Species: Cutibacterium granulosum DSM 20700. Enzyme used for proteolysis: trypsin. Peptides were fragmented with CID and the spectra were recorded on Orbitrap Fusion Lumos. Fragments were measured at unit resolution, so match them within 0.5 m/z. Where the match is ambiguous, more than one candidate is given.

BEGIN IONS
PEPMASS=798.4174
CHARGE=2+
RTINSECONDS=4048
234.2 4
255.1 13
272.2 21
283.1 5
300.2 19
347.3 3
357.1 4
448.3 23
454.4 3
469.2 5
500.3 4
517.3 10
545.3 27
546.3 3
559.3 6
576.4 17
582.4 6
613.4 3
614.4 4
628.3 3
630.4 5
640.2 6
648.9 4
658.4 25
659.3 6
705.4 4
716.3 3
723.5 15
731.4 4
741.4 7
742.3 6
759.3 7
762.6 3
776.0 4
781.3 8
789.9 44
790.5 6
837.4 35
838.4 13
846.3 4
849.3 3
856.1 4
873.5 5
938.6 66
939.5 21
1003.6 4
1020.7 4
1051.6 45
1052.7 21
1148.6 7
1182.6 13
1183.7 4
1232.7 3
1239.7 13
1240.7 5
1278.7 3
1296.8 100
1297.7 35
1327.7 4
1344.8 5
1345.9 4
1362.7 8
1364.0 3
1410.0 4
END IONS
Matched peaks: y(2) (234.2) | y(3) (347.3) | y(4) (448.3) | y(5) (576.4) | y(6) (723.5) | y(7) (837.4) | y(8) (938.6) | y(9) (1051.6) | y(10) (1182.6) | y(11) (1239.7) | y(12) (1296.8) | y(12)++ (648.9) | b(2) (300.2) | b(3) (357.1) | b(5) (545.3) | b(6) (658.4) | b(7) (759.3) | b(8) (873.5) | b(10) (1148.6) | b(12) (1362.7) | y(5)-NH3 (559.3) | y(12)-H2O (1278.7) | b(7)-H2O (741.4) | b(9)-NH3 (1003.6) | b(11)-NH3 (1232.7) | b(12)-H2O (1344.8) | a(2) (272.2) | a(5) (517.3) | a(6) (630.4) | a(7) (731.4) | b(5) isotope (546.3) | b(6) isotope (659.3) | y(7) isotope (838.4) | y(8) isotope (939.5) | y(9) isotope (1052.7) | y(10) isotope (1183.7) | y(11) isotope (1240.7) | y(12) isotope (1297.7) | b(12)-H2O isotope (1345.9)
Peptide: WLGGMLTNFQTISK
Reliability: 99%
Modifications: none; Molecular formula: C73H114N18O20S; Intensity explained: 80%; Backbone bonds with an ion: 11 of 13; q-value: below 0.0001; Protein: Small ribosomal subunit protein uS2 (rpsB, U1FGR2); Organism: Cutibacterium granulosum; Order taken from the database: W1-L2, S13-K14